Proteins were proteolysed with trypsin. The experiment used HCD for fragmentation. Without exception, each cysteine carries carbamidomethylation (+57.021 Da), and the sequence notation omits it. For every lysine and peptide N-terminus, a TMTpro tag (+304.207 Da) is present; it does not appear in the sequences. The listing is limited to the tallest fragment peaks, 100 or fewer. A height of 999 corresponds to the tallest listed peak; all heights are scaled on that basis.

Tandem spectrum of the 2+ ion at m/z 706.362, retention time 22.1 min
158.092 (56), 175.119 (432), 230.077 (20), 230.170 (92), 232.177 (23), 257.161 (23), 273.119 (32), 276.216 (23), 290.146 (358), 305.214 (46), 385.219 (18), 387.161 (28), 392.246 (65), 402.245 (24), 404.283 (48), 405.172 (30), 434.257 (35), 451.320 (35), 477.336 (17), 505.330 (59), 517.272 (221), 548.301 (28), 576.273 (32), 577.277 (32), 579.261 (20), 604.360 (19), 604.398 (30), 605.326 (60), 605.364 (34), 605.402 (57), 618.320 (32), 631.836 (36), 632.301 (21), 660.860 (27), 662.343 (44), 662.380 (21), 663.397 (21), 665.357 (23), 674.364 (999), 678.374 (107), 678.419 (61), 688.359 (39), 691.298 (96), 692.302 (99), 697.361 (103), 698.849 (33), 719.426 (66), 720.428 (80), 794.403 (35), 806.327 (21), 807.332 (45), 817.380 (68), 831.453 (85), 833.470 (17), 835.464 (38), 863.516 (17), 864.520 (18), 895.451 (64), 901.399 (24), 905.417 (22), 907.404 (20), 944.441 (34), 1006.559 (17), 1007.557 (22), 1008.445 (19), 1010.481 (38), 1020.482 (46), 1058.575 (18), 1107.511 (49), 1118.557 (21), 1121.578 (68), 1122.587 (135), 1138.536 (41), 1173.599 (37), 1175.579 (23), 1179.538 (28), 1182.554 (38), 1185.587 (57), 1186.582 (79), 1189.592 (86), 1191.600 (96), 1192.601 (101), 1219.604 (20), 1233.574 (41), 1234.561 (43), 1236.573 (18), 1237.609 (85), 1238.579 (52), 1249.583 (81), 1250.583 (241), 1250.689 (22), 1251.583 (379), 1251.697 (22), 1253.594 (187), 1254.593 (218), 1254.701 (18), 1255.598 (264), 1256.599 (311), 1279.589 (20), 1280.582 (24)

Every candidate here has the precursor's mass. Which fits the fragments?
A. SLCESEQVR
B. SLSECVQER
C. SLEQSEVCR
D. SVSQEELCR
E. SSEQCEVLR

Choose A, SLCESEQVR.

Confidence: almost certain
Assigned peaks: y1 at 175.119, y3 at 402.245, y5 at 618.320, y8 at 1020.482, b1 at 392.246, b2 at 505.330, b3 at 665.357, b4 at 794.403, b6 at 1010.481, b7 at 1138.536, b8 at 1237.609, y1-NH3 at 158.092, y2-NH3 at 257.161, y3-NH3 at 385.219, b8-H2O at 1219.604, a2 at 477.336, precursor-H2O 2+ at 697.361, tag ion at 305.214